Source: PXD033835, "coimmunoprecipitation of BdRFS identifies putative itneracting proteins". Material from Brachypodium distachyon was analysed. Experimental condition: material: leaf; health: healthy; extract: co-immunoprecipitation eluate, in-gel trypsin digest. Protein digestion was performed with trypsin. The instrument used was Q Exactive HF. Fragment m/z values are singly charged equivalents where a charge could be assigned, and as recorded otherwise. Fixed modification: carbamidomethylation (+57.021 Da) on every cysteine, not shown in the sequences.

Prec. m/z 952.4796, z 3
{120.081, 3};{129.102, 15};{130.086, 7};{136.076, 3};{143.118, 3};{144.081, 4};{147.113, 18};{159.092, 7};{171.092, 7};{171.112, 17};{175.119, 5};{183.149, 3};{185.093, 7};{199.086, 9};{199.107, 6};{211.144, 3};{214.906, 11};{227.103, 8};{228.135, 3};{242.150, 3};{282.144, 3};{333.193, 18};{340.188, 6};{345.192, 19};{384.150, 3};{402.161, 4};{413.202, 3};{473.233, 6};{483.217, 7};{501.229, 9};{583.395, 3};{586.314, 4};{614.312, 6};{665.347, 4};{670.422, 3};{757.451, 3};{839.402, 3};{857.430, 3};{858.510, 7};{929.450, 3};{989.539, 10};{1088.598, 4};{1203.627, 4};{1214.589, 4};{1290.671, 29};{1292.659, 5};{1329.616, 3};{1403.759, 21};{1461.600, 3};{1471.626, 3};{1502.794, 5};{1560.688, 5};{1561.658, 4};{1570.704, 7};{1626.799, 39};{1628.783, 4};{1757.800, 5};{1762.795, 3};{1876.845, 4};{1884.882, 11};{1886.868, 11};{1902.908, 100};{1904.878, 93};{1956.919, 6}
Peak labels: 147.113 [y1 +K] | 1214.589 [y10] | 1329.616 [y11 +D] | 1626.799 [y14 +PSL] | 1956.919 [y18] | 171.112 [b2 +VA] | 242.150 [b3 +A] | 129.102 [y1-H2O] | 130.086 [y1-NH3] | 143.118 [a2] | 120.081 [imm. F]
Possible peptides:
1. VAAPTTTASVGAAMPSLDFDTSVFNKEK [fairly high]
Formula: C125H199N31O43S | Error: +3.9 ppm | Matched intensity: 18% | Species: Brachypodium distachyon | Observed mass: 2854.417 Da | Order not fixed by the main ion series: V1-A2, P4-V10, G11-M14, P15-L17, F19-E27